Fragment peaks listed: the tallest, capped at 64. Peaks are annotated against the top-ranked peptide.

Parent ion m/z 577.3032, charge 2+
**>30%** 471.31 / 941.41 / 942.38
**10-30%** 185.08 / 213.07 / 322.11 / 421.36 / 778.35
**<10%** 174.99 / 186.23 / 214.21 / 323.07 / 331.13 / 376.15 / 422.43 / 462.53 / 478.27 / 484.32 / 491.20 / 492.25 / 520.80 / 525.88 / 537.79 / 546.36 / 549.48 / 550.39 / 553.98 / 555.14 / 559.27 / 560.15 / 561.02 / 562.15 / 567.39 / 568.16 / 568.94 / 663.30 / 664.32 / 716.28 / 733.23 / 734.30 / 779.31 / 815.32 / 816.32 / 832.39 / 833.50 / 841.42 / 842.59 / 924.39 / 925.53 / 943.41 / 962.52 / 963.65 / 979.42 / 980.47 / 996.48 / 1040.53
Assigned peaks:
mz,ion
941.41,y7+
471.31,y7++
942.38,y7+ isotope
213.07,b2+
778.35,y6+
185.08,a2+
322.11,y2+
421.36,y3+
663.30,y5+
568.16,precursor-H2O++
779.31,y6+ isotope
520.80,y8++
832.39,b7+
815.32,b7-NH3+
491.20,b4+
376.15,b3+
979.42,b8+
716.28,b6-NH3+
664.32,y5+ isotope
733.23,b6+
833.50,b7+ isotope
962.52,b8-NH3+
924.39,y7-NH3+
422.43,y3+ isotope
816.32,b7-NH3+ isotope
734.30,b6+ isotope
980.47,b8+ isotope
492.25,b4+ isotope
925.53,y7-NH3+ isotope
963.65,b8-NH3+ isotope
Candidate sequences:
1. LVYDNQVFR (prob. 0.99)
Modified residues: none
Elemental formula: C53H80N14O15
Theoretical neutral mass: 1152.5928 Da
Error: -0.8 ppm
Explained intensity: 85%
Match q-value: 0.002
Order not fixed by the main ion series: N5-Q6

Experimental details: The sample was taken from Vibrio cholerae. Sample conditions: strain: N16961 (El Tor O1); material: culture supernatant; genotype: rssP::kan (rhombosortase VC1981 insertion mutant); medium: LB broth; fraction: gel segment 10. The protein sample was treated with trypsin for digestion. Instrument: LTQ Orbitrap Velos. Low-resolution MS/MS; allow 0.5 m/z on fragment masses.